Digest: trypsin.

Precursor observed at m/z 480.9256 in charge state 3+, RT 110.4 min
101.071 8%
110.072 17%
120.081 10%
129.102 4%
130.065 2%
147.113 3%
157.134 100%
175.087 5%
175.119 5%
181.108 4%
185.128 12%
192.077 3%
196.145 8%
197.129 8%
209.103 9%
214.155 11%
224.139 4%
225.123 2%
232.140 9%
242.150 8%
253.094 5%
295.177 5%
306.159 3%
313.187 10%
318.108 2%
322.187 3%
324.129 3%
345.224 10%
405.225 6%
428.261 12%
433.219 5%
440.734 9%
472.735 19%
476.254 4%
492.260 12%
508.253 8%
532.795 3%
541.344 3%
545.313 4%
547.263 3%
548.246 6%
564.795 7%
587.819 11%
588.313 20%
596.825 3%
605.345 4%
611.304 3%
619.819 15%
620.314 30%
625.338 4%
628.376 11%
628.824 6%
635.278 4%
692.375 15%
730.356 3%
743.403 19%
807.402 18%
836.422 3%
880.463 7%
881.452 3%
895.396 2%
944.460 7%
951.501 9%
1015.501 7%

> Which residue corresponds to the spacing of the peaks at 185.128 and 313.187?
The difference is 128.059, which corresponds to glutamine (Q), residue mass 128.059.

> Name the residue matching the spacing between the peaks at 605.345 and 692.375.
Between the peaks lies a gap of 87.030, matching serine (S), for which the residue mass is 87.032.

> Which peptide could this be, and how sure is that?
AIQLAHDSIM(ox)LGR
Conf.: almost certain

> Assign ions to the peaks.
157.134 (a2), 620.314 (y11-NH3++), 588.313 (y5-NH3), 472.735 (y8++), 743.403 (y7-CH4SO), 807.402 (y7), 110.072 (imm H), 692.375 (y6), 619.819 (y11-H2O++), 185.128 (b2), 492.260 (y4), 428.261 (y4-CH4SO), 628.376 (y6-CH4SO), 214.155 (internal IQ-CO), 345.224 (y3), 313.187 (b3), 209.103 (internal AH), 440.734 (y8-CH4SO++), 232.140 (y2), 951.501 (y9-CH4SO), 242.150 (internal IQ), 101.071 (imm Q), 508.253 (y9++), 944.460 (y8), 564.795 (y10++), 880.463 (y8-CH4SO), 1015.501 (y9), 628.824 (y11++), 175.119 (y1), 253.094 (internal HD), 295.177 (b3-H2O), 181.108 (internal AH-CO), 605.345 (y5), 476.254 (y9-CH4SO++), 322.187 (internal LAH), 532.795 (y10-CH4SO++), 541.344 (y5-CH4SO), 324.129 (internal AHD), 836.422 (b8), 596.825 (y11-CH4SO++)

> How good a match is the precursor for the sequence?
The expected m/z is 480.9258, making the error -0.4 ppm.

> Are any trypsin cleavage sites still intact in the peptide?
Missed cleavages: none.